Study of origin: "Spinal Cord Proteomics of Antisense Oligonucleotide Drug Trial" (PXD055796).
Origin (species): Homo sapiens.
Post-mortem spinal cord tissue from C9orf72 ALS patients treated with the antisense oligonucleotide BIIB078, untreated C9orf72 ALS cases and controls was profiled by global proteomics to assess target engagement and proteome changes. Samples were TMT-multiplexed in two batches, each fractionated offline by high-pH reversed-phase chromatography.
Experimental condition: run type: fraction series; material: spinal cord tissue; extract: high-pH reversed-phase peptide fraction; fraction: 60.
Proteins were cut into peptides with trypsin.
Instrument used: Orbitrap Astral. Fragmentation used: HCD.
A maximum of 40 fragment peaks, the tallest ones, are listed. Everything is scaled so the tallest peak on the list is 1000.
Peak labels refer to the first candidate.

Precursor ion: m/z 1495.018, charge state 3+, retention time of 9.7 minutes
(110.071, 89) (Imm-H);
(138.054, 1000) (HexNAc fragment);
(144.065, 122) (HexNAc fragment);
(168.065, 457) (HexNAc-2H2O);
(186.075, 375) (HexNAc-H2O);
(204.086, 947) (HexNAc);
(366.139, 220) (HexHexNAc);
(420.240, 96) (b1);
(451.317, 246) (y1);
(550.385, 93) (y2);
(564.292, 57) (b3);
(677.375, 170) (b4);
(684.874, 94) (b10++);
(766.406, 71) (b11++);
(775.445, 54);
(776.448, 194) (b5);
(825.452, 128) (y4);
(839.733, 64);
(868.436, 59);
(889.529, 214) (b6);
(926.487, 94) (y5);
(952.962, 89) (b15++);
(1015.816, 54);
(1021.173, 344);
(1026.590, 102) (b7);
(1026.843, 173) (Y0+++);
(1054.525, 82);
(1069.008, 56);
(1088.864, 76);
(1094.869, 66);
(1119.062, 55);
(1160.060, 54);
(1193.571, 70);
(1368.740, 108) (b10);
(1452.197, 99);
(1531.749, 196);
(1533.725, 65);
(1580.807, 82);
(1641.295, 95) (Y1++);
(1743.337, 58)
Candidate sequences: {"[TMTpro]-DGSIVIHNLDYSDN[Glycan:HexNAc3Hex4Fuc1]GTFTC[Carbamidomethyl]DVK[TMTpro] with an M+1 precursor": "90%"}
PTMs: a TMTpro tag on the N-terminus, an N-glycan of composition HexNAc3Hex4Fuc1 on N14, carbamidomethylation on C19 and a TMTpro tag on K22; Chemical formula: C175[13C]14H299N33[15N]4O84S; Share of listed intensity explained: 77%; Cleavages seen: 13 of 21; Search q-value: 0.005; From protein: Myelin protein P0 (MPZ, P25189); Observed mass: 4482.032 Da (M+1 peak); Order not shown by the fragments: G2-S3, N8-D10, S12-G15, T16-F17, C19-D20